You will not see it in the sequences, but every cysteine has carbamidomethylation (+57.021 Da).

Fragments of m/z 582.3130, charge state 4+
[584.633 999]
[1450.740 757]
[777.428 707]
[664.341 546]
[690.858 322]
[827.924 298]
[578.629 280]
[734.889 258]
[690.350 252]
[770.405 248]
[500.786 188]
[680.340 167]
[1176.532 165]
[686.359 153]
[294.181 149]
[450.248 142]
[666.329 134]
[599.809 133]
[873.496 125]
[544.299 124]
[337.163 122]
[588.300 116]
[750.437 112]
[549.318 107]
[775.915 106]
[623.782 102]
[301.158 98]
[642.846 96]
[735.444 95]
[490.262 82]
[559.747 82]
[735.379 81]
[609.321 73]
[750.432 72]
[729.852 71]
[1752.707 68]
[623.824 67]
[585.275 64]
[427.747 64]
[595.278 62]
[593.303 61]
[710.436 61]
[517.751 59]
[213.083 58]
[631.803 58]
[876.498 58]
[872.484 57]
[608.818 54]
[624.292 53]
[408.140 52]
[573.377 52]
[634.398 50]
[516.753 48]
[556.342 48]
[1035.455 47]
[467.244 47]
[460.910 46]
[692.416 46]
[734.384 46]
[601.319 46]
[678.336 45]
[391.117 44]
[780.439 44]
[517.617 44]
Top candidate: AQHLVDIVAYEDVYHNAIKK [0.99]
Modified residues: none
Calculated mass: 2325.2117 Da
Explained intensity: 42%
Protein: Protease-4 (SAMN05444388_101194, A0A1M5G010)
Observed mass: 2325.223 Da
Stretches of unproven order: A1-H3, D12-V13, N16-K20
Assigned peaks: [(573.38, "y(5)"), (710.44, "y(6)"), (873.50, "y(7)"), (544.30, "y(9)(2+)"), (608.82, "y(10)(2+)"), (690.35, "y(11)(2+)"), (1450.74, "y(12)"), (593.30, "y(15)(3+)"), (337.16, "b(3)"), (450.25, "b(4)"), (549.32, "b(5)"), (664.34, "b(6)"), (777.43, "b(7)"), (876.50, "b(8)"), (556.34, "y(5)-NH3"), (599.81, "y(10)-H2O(2+)"), (408.14, "internal YED"), (609.32, "y(10)(2+) isotope"), (690.86, "y(11)(2+) isotope")]

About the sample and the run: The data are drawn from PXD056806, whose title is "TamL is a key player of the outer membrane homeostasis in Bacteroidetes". Taxon: Flavobacterium johnsoniae. Experimental condition: medium: CYE medium. enzyme=trypsin. The experiment used timsTOF Pro as its mass spectrometer.